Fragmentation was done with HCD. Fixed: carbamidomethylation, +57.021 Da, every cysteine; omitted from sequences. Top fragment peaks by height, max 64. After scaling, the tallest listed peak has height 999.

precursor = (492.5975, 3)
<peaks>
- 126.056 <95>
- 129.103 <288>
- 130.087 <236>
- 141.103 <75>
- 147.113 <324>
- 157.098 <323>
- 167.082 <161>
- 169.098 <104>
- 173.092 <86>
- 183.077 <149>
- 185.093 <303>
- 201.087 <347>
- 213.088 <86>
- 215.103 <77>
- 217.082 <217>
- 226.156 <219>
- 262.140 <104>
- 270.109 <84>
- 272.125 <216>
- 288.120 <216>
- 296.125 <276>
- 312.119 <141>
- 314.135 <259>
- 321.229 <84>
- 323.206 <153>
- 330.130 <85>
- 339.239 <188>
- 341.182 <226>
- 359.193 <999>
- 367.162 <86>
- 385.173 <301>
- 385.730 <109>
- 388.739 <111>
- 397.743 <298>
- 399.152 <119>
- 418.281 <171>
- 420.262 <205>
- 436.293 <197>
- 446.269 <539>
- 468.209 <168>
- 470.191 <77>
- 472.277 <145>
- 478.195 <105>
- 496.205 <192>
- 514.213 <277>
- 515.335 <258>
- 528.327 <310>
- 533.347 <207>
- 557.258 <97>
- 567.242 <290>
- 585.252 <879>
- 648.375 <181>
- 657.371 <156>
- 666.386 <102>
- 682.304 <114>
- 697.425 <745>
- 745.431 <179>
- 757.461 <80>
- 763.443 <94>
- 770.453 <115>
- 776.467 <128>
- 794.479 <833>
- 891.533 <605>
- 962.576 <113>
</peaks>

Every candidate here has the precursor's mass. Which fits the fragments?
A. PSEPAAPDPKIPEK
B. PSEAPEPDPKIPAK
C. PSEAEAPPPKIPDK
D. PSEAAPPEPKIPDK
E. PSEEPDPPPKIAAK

C fits best.

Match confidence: 0.99
Peak labels: 147.113 [y_1] | 262.140 [y_2] | 359.193 [y_3] | 472.277 [y_4] | 697.425 [y_6] | 794.479 [y_7] | 397.743 [y_7 2+] | 891.533 [y_8] | 446.269 [y_8 2+] | 962.576 [y_9] | 185.093 [b_2] | 314.135 [b_3] | 385.173 [b_4] | 514.213 [b_5] | 585.252 [b_6] | 682.304 [b_7] | 129.103 [y_1-H2O] | 130.087 [y_1-NH3] | 341.182 [y_3-H2O] | 776.467 [y_7-H2O] | 388.739 [y_7-H2O 2+] | 167.082 [b_2-H2O] | 296.125 [b_3-H2O] | 367.162 [b_4-H2O] | 496.205 [b_5-H2O] | 567.242 [b_6-H2O] | 157.098 [a_2] | 557.258 [a_6] | 141.103 [internal AP-CO] | 169.098 [internal AP] | 173.092 [internal EA-CO] | 183.077 [internal EA-H2O] | 201.087 [internal EA] | 213.088 [internal PD] | 217.082 [internal SE] | 226.156 [internal PK] | 270.109 [internal SEA-H2O] | 272.125 [internal AEA] | 288.120 [internal SEA] | 312.119 [internal EAE-H2O] | 323.206 [internal PPK] | 330.130 [internal EAE] | 339.239 [internal PKI] | 420.262 [internal PPPK] | 436.293 [internal PPKI] | 533.347 [internal PPPKI] | 648.375 [internal PPKIPD]